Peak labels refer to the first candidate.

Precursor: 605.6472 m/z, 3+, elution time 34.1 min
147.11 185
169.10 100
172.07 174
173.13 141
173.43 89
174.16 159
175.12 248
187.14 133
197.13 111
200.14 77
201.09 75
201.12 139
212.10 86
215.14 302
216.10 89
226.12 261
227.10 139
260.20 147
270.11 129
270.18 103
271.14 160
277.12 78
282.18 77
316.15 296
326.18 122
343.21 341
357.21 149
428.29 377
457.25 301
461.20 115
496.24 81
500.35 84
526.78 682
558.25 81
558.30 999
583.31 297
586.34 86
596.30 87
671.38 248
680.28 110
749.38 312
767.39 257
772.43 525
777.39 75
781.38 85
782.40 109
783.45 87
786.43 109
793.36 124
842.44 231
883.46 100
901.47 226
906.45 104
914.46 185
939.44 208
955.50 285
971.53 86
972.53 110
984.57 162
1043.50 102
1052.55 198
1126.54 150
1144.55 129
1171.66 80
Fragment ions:
y1 +R	175.12
y3 +PA	343.21
y4 +N	457.25
y5 +T	558.30
y6 +L	671.38
y7 +T	772.43
y8 +E	901.47
b3 +KVE	357.21
b5 +PE	583.31
b7 +PS	767.39
b8 +F	914.46
b9 +E	1043.50
b10 +T	1144.55
y3-NH3	326.18
y5-NH3++	271.14
y8-H2O	883.46
b7-H2O	749.38
b10-H2O	1126.54
int. PA	169.10
int. TL-CO	187.14
int. TL-H2O	197.13
int. NP	212.10
int. TL	215.14
int. TN	216.10
int. EP	227.10
int. FE	277.12
int. EPSF	461.20
int. PEPSF	558.25
Sequence: KVEPEPSFETLTNPAR
Probability correct: 0.99
Modified residues: none | Precursor mass error: -0.7 ppm | Explained intensity: 52% | Backbone bonds with an ion: 10 of 15 | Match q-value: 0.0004 | Protein: 26S proteasome non-ATPase regulatory subunit 1 homolog (BVRB_3g065940, A0A0J8CM87) | Location: 900-915 | Precursor neutral mass: 1813.920 Da | Residues the ladder does not order: K1-E3, P4-E5, P6-S7, P14-A15

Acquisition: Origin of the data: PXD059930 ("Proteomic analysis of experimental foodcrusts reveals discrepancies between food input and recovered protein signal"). Enzyme used for proteolysis: trypsin. Tandem mass spectra were obtained on Orbitrap Fusion by means of HCD fragmentation.